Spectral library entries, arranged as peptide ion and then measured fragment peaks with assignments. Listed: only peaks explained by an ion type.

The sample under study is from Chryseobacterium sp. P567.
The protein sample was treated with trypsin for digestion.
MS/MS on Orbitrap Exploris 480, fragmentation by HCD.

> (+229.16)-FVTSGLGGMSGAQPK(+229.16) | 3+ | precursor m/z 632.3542
<peaks>
[120.0806,13] F immonium
[145.0605,4] internal-SG
[200.1030,4] internal-AQ
[216.0977,5] internal-SGA
[230.1700,31] intact tag
[237.1678,8] y2^2
[376.2756,30] y1
[377.2387,8] b1
[473.3281,100] y2
[476.3068,9] b2
[577.3530,7] b3
[583.3772,5] y3-18
[584.3603,10] y3-17
[601.3870,6] y3
[646.3759,3] b4-18
[664.3862,5] b4
[672.4241,3] y4
[703.3962,3] b5-18
[721.4074,25] b5
[729.4459,8] y5
[806.4972,5] a6
[816.4771,8] y6
[834.4896,13] b6
[891.5118,13] b7
[948.5337,40] b8
[1079.5743,4] b9
</peaks>
Estimated confidence: 99%

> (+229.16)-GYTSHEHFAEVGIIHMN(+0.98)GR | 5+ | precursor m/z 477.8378
<peaks>
[110.0711,100] H immonium
[120.0806,87] F immonium
[136.0757,10] Y immonium
[173.0918,3] internal-AE-28
[175.1189,7] y1
[201.0867,5] internal-AE
[230.1699,7] intact tag
[232.1403,42] y2
[249.0979,3] internal-HE-18
[251.1504,6] internal-IH
[267.1091,6] internal-HE
[269.1064,3] internal-HM
[270.1810,3] internal-VGI
[286.1382,3] internal-EVG
[287.1918,6] b1
[308.1371,24] y5^2
[347.1675,19] y3
[347.8369,5] b7^3
[364.6790,8] y6^2
[384.1329,3] internal-HMN(+0.98)
[388.2016,5] b5^2
[396.8588,3] b8^3
[422.2607,4] a2
[449.7318,14] y8^2
[450.2539,8] b2
[452.7222,14] b6^2
[463.5525,3] b10^3
[499.2669,5] y9^2
[512.2453,5] b7-18^2
[521.2510,52] b7^2
[533.2895,3] b3-18
[551.3035,7] b3
[594.7851,15] b8^2
[615.2667,27] y5
[620.3211,3] b4-18
[630.3041,11] b9^2
[638.3323,10] b4
[694.8255,12] b10^2
[728.3495,15] y6
[747.3939,3] a5
[772.8704,8] b12^2
[775.3913,7] b5
[876.4435,4] a6
[898.4561,7] y8
[904.4351,23] b6
</peaks>
Estimated confidence: 99%

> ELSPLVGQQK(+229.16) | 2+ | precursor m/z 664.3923
<peaks>
[157.0970,4] internal-VG
[183.1491,25] internal-PL-28
[185.0919,7] internal-SP
[211.1440,28] internal-PL
[215.1389,12] a2
[225.1236,3] b2-18
[230.1701,11] intact tag
[243.1338,7] b2
[270.1806,1] internal-LVG
[280.1657,4] internal-LSP-18
[298.1761,12] internal-LSP
[310.2125,8] internal-PLV
[312.1554,5] b3-18
[330.1654,2] b3
[367.2342,2] internal-PLVG
[376.2758,18] y1
[386.2319,1] y5-17^2
[394.7447,4] y5^2
[397.2446,3] internal-SPLV
[409.2084,6] b4-18
[427.2177,2] b4
[451.2869,1] y6^2
[487.3074,3] y2-17
[491.3004,2] y7-17^2
[495.2930,2] internal-PLVGQ
[499.8133,20] y7^2
[504.3342,22] y2
[512.3095,2] a5
[522.2916,2] b5-18
[540.3029,2] b5
[543.3289,2] y8^2
[615.3662,4] y3-17
[632.3928,12] y3
[672.3877,7] y4-17
[689.4139,100] y4
[771.4535,2] y5-17
[788.4816,40] y5
[901.5657,9] y6
[998.6184,16] y7
[1085.6520,4] y8
</peaks>
Estimated confidence: 99%

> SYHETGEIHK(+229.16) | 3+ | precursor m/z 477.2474
<peaks>
[110.0710,100] H immonium
[136.0752,11] Y immonium
[187.0703,5] internal-GE
[223.1074,33] a2
[230.1698,29] intact tag
[239.1131,7] internal-HE-28
[249.0980,5] internal-HE-18
[257.1709,41] y2^2
[267.1084,15] internal-HE
[288.1179,4] internal-ETG
[301.1278,4] internal-YH
[313.7119,8] y3^2
[370.1498,6] b3-18
[376.2754,56] y1
[388.1602,8] b3
[393.8818,14] y8^3
[448.2324,4] y9^3
[457.2684,6] y6^2
[512.7846,6] y7-18^2
[513.3333,45] y2
[517.2034,7] b4
[521.7888,6] y7^2
[581.3113,3] y8-18^2
[590.3192,7] y8^2
[626.4158,6] y3
[675.2767,3] b6
[804.3171,7] b7
[812.4823,3] y5
[913.5262,8] y6
</peaks>
Estimated confidence: 99%